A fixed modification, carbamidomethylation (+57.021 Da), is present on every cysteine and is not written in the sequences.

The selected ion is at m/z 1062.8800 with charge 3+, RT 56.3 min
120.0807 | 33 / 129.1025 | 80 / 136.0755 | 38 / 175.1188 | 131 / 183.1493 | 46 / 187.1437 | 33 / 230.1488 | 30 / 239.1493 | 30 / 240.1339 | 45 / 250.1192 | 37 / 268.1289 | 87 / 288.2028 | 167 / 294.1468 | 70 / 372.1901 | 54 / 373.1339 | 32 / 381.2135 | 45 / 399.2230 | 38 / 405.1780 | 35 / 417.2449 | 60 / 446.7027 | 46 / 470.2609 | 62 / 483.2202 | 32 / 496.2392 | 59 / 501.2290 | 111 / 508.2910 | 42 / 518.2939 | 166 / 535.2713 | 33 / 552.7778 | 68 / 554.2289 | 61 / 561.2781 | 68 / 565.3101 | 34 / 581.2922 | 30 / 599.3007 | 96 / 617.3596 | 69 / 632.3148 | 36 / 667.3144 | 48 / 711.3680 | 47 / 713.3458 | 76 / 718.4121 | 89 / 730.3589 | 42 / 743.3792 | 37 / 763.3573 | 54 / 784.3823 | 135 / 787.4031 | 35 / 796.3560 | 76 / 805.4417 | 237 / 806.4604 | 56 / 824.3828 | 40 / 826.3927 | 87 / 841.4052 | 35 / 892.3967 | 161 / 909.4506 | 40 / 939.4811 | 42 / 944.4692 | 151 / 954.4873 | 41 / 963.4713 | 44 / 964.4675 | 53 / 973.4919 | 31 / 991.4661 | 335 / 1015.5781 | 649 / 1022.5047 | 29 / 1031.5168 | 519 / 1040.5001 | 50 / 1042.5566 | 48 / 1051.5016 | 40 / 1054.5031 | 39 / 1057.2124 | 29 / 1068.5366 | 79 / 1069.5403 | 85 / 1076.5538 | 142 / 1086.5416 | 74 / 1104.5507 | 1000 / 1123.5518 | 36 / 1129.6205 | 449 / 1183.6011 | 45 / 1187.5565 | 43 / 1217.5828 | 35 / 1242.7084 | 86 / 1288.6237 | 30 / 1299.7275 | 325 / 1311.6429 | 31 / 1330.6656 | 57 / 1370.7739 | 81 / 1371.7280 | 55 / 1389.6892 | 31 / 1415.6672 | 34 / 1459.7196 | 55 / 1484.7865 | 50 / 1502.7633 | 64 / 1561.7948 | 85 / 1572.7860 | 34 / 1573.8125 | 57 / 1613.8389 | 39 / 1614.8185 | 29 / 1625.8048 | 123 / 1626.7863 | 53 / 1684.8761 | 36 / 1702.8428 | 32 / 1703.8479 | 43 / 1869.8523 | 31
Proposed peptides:
1. RAFADAMEVIPSTLAENAGLNPISTVTELR - fairly confident
Molecular formula: C138H228N38O46S | Precursor error: -6.6 ppm | Explained intensity: 63% | Protein match: T-complex protein 1 subunit delta (CCT4, P50991) | Residues: 452-481 | Species: Homo sapiens | Measured neutral mass: 3185.618 Da | Residues the ladder does not order: R1-D5, P11-S12, P22-I23
Labelled peaks: immonium F (120.0807) | y1 (175.1188) | y2 (288.2028) | internal IPST (399.2230) | internal AFAD (405.1780) | y3 (417.2449) | b8++ (446.7027) | internal PSTLA (470.2609) | b9++ (496.2392) | y9++ (508.2910) | y4 (518.2939) | b10++ (552.7778) | b5 (561.2781) | y10++ (565.3101) | internal PSTLAE (599.3007) | y5 (617.3596) | b6 (632.3148) | y6 (718.4121) | b14-NH3++ (743.3792) | b7 (763.3573) | b15++ (787.4031) | y7 (805.4417) | b8 (892.3967) | b18++ (944.4692) | a9 (963.4713) | b19-NH3++ (964.4675) | b9 (991.4661) | y9 (1015.5781) | precursor-NH3+++ (1057.2124) | a10 (1076.5538) | b21++ (1086.5416) | b10 (1104.5507) | y10 (1129.6205) | b11-H2O (1183.6011) | y11 (1242.7084) | b12 (1288.6237) | y12 (1299.7275) | y13 (1370.7739) | b13 (1389.6892) | b14 (1502.7633) | b15 (1573.8125) | y15 (1613.8389) | y16 (1684.8761) | b16 (1702.8428) | b16 isotope (1703.8479)

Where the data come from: The sample was sourced from Homo sapiens. Ion dissociation was performed by HCD.